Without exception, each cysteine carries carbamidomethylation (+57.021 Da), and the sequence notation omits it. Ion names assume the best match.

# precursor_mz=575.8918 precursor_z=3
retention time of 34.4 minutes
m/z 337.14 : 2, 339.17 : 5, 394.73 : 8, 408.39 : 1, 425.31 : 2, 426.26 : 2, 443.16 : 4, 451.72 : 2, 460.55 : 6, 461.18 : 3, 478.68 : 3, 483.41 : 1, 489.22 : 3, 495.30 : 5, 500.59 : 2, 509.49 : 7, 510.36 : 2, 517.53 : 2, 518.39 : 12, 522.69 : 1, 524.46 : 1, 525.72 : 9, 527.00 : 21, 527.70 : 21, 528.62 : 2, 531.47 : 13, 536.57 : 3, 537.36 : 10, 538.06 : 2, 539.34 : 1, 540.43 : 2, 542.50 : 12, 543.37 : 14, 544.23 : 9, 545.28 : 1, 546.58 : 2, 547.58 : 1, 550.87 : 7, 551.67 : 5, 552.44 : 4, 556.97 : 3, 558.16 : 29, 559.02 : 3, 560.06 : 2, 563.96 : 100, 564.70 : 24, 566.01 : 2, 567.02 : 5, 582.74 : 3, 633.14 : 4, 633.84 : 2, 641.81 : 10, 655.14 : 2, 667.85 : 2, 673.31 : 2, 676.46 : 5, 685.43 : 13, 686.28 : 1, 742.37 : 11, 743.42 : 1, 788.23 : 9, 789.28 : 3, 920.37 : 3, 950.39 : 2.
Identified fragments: {"y5++": 337.14, "y3": 443.16, "b10-H2O++": 518.39, "b10++": 527.70, "prec-H3PO4+++": 543.37, "b5": 558.16, "b5 isotope": 559.02, "y11++": 641.81, "y5-H2O": 655.14, "y12++": 685.43, "y13++": 742.37, "y6": 788.23, "y6 isotope": 789.28, "b9-H2O": 920.37}
Suggested sequence: ELNSNHDGADETS[+79.9663]EK
How sure: likely
Competing matches: ELNSNHDGADET[+79.9663]SEK (long shot)
Measured neutral mass: 1724.654 Da

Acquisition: The specimen is from Mus musculus. The sample: material: hippocampus; time: 9 months of age; extract: TiO2-enriched phosphopeptides. The protein sample was treated with trypsin for digestion. These are CID spectra acquired on LTQ Orbitrap Elite. Fragment m/z values are accurate only to about 0.5.